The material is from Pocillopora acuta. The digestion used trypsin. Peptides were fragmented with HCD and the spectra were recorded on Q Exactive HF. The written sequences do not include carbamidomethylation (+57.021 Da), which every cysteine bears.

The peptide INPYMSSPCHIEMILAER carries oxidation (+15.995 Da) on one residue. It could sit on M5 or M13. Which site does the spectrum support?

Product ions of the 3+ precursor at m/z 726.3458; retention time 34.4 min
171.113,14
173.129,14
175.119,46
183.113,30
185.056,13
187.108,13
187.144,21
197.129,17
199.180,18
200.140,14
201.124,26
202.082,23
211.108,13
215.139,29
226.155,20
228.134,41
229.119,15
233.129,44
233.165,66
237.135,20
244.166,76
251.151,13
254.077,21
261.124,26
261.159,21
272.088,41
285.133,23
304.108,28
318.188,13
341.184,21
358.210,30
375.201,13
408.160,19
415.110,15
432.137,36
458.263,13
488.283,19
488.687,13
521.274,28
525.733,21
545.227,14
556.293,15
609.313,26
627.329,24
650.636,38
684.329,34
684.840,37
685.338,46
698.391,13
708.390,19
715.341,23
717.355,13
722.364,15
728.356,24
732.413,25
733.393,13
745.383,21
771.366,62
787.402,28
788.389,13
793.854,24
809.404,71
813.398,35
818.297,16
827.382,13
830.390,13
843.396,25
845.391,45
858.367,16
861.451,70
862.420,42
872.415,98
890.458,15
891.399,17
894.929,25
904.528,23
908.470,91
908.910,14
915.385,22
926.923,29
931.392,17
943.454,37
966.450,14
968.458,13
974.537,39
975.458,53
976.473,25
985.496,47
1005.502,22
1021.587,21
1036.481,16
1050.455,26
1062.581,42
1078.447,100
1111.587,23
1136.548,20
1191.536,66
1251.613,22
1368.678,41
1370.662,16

The site turns out to be M5: INPYM(ox)SSPCHIEMILAER. Localization to M5 is in line with y7 at 861.451, y8 at 974.537 and y11 at 1368.678; localization to M13 is not.

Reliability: very strong
Peaks accounted for:
y1 175.119
y3 375.201
y4 488.283
y6 732.413
y7 861.451
y8 974.537
y9 1111.587
y9²⁺ 556.293
y11 1368.678
y11²⁺ 684.840
y12²⁺ 728.356
y15²⁺ 926.923
y16²⁺ 975.458
y16³⁺ 650.636
b2 228.134
b14²⁺ 845.391
y15-CH4SO²⁺ 894.929
y16-CH4SO²⁺ 943.454
y16-H2O²⁺ 966.450
b2-NH3 211.108
a2 200.140
y11²⁺ M+1 685.338
Probable co-eluting peptide: SNDDIVSIDEFAK (2+, m/z 726.85): b2 202.082, b4 432.137, y7 809.404, y8 908.470, y11 1251.613